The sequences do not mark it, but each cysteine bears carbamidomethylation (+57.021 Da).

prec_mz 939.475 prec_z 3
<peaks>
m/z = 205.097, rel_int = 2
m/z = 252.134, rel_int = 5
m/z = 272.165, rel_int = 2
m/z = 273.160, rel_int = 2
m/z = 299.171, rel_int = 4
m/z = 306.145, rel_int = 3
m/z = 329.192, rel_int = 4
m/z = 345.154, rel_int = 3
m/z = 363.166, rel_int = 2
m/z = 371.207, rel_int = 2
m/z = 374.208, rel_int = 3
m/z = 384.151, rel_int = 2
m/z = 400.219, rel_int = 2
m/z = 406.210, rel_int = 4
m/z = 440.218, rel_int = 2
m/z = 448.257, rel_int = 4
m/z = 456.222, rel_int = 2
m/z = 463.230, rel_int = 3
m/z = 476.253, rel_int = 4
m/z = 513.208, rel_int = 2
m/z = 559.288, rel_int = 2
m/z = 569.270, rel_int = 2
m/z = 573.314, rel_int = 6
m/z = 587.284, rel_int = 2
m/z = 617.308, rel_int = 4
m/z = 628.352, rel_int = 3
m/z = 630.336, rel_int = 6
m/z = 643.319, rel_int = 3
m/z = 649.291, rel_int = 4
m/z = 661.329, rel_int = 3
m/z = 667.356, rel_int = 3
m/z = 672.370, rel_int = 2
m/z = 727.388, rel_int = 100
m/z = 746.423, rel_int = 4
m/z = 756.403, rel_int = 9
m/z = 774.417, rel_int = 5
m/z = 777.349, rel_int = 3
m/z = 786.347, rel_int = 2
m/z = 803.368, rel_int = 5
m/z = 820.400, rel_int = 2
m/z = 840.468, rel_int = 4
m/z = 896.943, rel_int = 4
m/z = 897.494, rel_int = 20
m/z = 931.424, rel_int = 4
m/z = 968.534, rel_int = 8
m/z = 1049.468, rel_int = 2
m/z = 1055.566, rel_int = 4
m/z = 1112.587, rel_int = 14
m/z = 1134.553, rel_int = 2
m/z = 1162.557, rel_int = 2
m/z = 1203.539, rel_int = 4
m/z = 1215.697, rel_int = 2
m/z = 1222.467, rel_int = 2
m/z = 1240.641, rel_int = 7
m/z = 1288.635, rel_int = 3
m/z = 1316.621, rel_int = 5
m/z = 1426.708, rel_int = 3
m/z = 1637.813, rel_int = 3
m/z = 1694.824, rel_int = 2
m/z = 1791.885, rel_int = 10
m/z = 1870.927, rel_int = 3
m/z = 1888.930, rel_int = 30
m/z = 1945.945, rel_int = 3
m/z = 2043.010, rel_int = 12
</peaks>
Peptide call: GFTGLQGLPGPPGPNGEQGSAGIPGPFGPR - confident, 99%
PTMs: none; Calculated monoisotopic mass: 2815.4042 Da; Share of listed intensity explained: 80%; Bonds covered: 22 of 29; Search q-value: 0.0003; From protein: Collagen type V alpha 2 chain (COL5A2, A0A8C0N620); Order not shown by the fragments: G1-F2, Q6-G7, P14-N15, G16-E17, P26-F27, G28-R30
Assignments: b2 205.097, internal-PGP 252.134, internal-GLQ 299.171, b3 306.145, y3 329.192, b4-18 345.154, b4 363.166, internal-TGLQ 400.219, internal-PGPPG 406.210, a5 448.257, internal-PGPFG 456.222, internal-PPGPN 463.230, b5 476.253, y5 573.314, b6-17 587.284, y6 630.336, b7-18 643.319, b7 661.329, y7 727.388, a8 746.423, b8-18 756.403, b8 774.417, y8 840.468, y9 897.494, y10 968.534, y11 1055.566, y12 1112.587, y13 1240.641, y15 1426.708, y17 1637.813, y18 1694.824, y19 1791.885, y20-18 1870.927, y20 1888.930, y21 1945.945, y22 2043.010

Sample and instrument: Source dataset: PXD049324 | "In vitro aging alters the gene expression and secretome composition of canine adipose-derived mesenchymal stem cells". Sample species: Canis lupus familiaris. The sample: strain: adipose-derived mesenchymal stem cells; material: secretome (conditioned culture medium); health: healthy donor; medium: serum-free DMEM low glucose, 48 h; extract: TCA/deoxycholate protein precipitation, trypsin digest. The digestion used trypsin. Recorded on Q Exactive Plus.